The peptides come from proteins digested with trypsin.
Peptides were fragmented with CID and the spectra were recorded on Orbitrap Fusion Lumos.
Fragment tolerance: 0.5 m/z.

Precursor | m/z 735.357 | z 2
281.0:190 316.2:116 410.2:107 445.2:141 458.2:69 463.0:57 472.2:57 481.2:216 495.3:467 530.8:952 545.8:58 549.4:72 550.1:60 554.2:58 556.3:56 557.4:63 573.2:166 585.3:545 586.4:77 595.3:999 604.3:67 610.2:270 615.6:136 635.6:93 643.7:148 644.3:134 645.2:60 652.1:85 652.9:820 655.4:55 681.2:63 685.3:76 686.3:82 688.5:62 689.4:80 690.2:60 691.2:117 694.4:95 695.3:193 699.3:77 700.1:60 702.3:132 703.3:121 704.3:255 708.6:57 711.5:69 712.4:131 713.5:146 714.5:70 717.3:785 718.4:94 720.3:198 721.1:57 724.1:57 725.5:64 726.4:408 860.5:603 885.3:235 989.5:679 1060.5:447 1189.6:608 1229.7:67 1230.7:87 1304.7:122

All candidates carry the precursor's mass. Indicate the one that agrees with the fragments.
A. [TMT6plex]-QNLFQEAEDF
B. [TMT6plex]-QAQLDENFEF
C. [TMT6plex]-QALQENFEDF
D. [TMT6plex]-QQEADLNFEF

Choose A, [TMT6plex]-QNLFQEAEDF.

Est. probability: 0.99
Labelled peaks:
mz,ion
281.0,y2
410.2,y3
472.2,b2
481.2,y4
557.4,a3
585.3,b3
586.4,b3 iso1
610.2,y5
720.3,y6-H2O
721.1,y6-H2O iso1
726.4,precursor-H2O++
860.5,b5
885.3,y7
989.5,b6
1060.5,b7
1189.6,b8
1304.7,b9